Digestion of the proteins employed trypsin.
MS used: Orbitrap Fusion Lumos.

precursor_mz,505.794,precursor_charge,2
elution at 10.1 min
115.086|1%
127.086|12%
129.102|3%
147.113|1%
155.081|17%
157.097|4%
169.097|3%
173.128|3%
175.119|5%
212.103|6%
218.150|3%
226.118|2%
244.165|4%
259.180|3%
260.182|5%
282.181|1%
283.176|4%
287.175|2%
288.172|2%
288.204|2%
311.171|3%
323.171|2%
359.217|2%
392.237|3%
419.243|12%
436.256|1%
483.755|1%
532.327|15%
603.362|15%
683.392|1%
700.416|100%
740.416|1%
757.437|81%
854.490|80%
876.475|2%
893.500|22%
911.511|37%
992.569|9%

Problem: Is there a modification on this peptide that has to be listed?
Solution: None.

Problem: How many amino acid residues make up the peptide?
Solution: 10 residues in total.

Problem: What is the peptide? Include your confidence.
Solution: VGPGPALMLR (near certain)

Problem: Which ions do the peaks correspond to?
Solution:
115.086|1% [?]
127.086|12% [int. GP-CO]
129.102|3% [a2+]
147.113|1% [?]
155.081|17% [int. GP]
157.097|4% [b2+]
169.097|3% [int. PA]
173.128|3% [?]
175.119|5% [y1+]
212.103|6% [int. GPG]
218.150|3% [?]
226.118|2% [int. GPA]
244.165|4% [?]
259.180|3% [?]
260.182|5% [?]
282.181|1% [int. PAL]
283.176|4% [a4+]
287.175|2% [?]
288.172|2% [?]
288.204|2% [y2+]
311.171|3% [b4+]
323.171|2% [int. PGPA]
359.217|2% [?]
392.237|3% [?]
419.243|12% [y3+]
436.256|1% [int. PGPAL]
483.755|1% [?]
532.327|15% [y4+]
603.362|15% [y5+]
683.392|1% [y6-NH3+]
700.416|100% [y6+]
740.416|1% [y7-NH3+]
757.437|81% [y7+]
854.490|80% [y8+]
876.475|2% [?]
893.500|22% [?]
911.511|37% [y9+]
992.569|9% [?]

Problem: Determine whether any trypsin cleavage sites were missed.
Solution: Count: 0.

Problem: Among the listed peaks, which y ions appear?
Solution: y1, y2, y3, y4, y5, y6, y7, y8 and y9.

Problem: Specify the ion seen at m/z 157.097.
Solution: The signal at m/z 157.097 corresponds to b2+, namely the first 2 residues (VG), charge 1+.

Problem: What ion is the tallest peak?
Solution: m/z 700.416 is assigned as y6+, that is, the last 6 residues (PALMLR), charge 1+.